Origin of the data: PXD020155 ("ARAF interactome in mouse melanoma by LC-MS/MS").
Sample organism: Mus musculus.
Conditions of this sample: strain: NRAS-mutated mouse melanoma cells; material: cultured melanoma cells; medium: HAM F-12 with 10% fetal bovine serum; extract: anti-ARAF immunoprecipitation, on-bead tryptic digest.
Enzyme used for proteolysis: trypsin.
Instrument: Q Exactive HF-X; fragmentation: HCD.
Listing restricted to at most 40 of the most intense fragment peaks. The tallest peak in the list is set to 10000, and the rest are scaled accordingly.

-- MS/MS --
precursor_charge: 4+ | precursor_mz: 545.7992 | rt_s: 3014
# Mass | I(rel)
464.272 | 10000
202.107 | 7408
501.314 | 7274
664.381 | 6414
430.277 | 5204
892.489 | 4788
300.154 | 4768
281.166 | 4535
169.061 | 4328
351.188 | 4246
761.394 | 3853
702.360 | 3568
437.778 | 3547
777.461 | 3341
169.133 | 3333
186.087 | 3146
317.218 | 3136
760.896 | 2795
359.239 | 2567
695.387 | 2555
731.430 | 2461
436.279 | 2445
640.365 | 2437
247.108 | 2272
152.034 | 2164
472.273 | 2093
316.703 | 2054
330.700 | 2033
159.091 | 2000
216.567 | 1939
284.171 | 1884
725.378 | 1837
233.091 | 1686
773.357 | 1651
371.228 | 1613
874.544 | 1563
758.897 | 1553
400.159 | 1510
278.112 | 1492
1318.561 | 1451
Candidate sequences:
* GRHIPVAWENKDIYAAAIR - 0.99
Chemical formula: C99H154N30O26
Matched intensity: 55%
Protein: HECT domain E3 ubiquitin protein ligase 4 (Hectd4, E9Q2E4)
Position in protein: 4228-4246
Measured neutral mass: 2179.168 Da
Fragment ions: 159.091 -> immonium W | 281.166 -> b5^2 | 330.700 -> b6^2 | 351.188 -> b3 | 359.239 -> y3 | 430.277 -> y4 | 436.279 -> a4 | 464.272 -> b4 | 501.314 -> y5 | 664.381 -> y6 | 702.360 -> b12^2 | 725.378 -> y12^2 | 731.430 -> b7 | 758.897 -> b13^2 | 760.896 -> y13^2 | 761.394 -> y13^2+i | 777.461 -> y7 | 892.489 -> y8